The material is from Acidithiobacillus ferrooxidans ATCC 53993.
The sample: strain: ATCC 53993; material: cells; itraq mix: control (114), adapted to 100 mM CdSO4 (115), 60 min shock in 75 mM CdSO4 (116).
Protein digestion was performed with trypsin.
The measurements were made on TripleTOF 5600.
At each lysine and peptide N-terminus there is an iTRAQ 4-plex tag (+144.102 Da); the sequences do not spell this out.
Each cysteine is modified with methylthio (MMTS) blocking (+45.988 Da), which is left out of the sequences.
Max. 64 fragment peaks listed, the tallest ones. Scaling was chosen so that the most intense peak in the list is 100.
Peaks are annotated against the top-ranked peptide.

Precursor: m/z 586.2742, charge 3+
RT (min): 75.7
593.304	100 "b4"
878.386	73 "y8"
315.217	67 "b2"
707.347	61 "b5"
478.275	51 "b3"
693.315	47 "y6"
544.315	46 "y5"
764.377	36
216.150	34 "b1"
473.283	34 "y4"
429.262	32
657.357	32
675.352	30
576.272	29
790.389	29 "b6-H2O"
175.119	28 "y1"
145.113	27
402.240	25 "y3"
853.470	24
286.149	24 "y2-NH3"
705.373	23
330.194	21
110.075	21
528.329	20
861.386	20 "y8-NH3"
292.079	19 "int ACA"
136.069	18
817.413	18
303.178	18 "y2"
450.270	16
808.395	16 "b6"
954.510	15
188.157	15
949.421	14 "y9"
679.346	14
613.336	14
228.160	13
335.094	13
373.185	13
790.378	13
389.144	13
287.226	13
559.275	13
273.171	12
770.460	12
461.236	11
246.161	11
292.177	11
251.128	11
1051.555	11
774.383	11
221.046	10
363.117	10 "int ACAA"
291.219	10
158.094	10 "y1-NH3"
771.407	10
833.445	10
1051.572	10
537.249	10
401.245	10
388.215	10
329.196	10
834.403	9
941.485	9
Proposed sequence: AVYDNTANACAAVQR [firm, 99%]
Modified residues: only the fixed ones; Formula: C69[13C]3H117N22[15N]O24S2; Precursor error: -8.3 ppm; Intensity explained: 51%; Backbone bonds with an ion: 13 of 14; From protein: FAD-binding protein (DN052_07500, A0A2W1KU25); Residues: 224-238; Protein's organism: Acidithiobacillus ferrooxidans; Precursor neutral mass: 1755.801 Da; Order not shown by the fragments: N8-A9